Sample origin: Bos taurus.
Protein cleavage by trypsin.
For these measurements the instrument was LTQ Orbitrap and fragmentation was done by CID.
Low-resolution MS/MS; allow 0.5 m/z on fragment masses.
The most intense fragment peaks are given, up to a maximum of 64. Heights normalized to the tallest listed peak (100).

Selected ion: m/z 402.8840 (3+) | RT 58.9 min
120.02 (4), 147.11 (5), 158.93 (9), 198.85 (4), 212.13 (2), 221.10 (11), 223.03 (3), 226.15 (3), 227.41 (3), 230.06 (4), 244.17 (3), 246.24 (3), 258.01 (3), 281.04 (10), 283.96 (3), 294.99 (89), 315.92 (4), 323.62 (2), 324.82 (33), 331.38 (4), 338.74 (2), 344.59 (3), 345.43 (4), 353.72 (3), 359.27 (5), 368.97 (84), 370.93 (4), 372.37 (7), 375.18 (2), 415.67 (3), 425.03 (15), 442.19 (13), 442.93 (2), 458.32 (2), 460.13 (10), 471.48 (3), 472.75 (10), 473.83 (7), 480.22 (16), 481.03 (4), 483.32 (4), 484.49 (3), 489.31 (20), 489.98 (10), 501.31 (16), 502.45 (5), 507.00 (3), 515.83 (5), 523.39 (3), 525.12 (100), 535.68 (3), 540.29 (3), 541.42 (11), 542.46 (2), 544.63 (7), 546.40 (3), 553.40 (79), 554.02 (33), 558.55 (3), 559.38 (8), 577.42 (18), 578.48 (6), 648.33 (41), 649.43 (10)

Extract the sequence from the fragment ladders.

With m/z 402.8840 and charge 3+, the precursor has a neutral mass of 1205.630 Da.

y ions: C-terminus first, starting mass water plus a proton (19.018):
y1 147.11: +128.09 = K/Q
y2 244.17: +97.06 = P
y3 372.37: +128.20 = K/Q
y4 501.31: +128.94 = E
y5 648.33: +147.02 = F
Step from the final y ion to the whole peptide (MH+): 558.31 = a stretch of undetermined residues

Here is the b series, read from the N-terminus and starting from a proton (1.007):
b2 158.93: +157.92 = a gap that fits A + S, or G + T (order open)
b3 230.06: +71.13 = A
b4 359.27: +129.21 = E
b5 460.13: +100.86 = T
b6 559.38: +99.25 = V

From these steps alone: (157.92 Da)AETVFE(K/Q)P(K/Q).

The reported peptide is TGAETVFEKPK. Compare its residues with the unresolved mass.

TG weighs 158.069, for the gap of 157.92.
The whole peptide comes to 1205.629 Da, against 1205.630 measured.

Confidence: very high, 99%
Assigned peaks:
120.02: immonium F
147.11: y1
158.93: b2
230.06: b3
244.17: y2
324.82: y5(2+)
359.27: b4
372.37: y3
425.03: y7(2+)
442.19: b5-H2O
460.13: b5
480.22: y8-H2O(2+)
489.31: y8(2+)
501.31: y4
502.45: y4 isotope
525.12: y9(2+)
553.40: y10(2+)
559.38: b6
648.33: y5
649.43: y5 isotope